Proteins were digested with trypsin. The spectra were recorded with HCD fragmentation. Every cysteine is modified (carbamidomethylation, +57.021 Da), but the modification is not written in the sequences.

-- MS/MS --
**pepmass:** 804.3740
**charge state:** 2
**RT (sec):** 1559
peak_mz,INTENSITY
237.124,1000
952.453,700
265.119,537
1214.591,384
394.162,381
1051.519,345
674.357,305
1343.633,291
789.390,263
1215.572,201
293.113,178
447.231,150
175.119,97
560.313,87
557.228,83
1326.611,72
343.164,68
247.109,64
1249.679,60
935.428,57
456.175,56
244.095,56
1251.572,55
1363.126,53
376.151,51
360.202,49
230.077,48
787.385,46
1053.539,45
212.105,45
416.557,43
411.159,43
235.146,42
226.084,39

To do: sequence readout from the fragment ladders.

The precursor at m/z 804.3740, charge 2+, has a neutral mass of 1606.733 Da.

For the y series, read from the C-terminus and start from water plus a proton (19.018):
y1 175.119: +156.101 = R
y3 360.202: +185.083 = maybe A + N, or G + Q; order not shown
y4 447.231: +87.029 = S
y5 560.313: +113.082 = L/I
y6 674.357: +114.044 = N
y7 789.390: +115.033 = D
y8 952.453: +163.063 = Y
y9 1051.519: +99.066 = V
y10 1214.591: +163.072 = Y
y11 1343.633: +129.042 = E
Difference between MH+ and the last y ion: 264.11 = maybe T + Y; order not shown

b-ion ladder, read starting at the N-terminus, from a single proton (1.007):
b2 265.119: +264.112 = maybe T + Y; order not shown
b3 394.162: +129.043 = E
b4 557.228: +163.066 = Y

These steps get as far as (264.112 Da)EYVYDNLS(185.083 Da)R, leaving the gaps open. Each L may be isoleucine.

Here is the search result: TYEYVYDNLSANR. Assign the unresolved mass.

Gap 264.112 -> TY (264.111)
Gap 185.083 -> AN (185.080)
The whole peptide comes to 1606.726 Da, against 1606.733 measured.

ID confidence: 99%
Marked peaks: {"y1": 175.119, "int. DN": 230.077, "a2": 237.124, "b2-H2O": 247.109, "b2": 265.119, "int. YE": 293.113, "int. DNL": 343.164, "y3": 360.202, "b3-H2O": 376.151, "b3": 394.162, "y4": 447.231, "int. YEY": 456.175, "b4": 557.228, "y5": 560.313, "y6": 674.357, "y7": 789.390, "y8-NH3": 935.428, "y8": 952.453, "y9": 1051.519, "y10": 1214.591, "y11-NH3": 1326.611, "y11": 1343.633}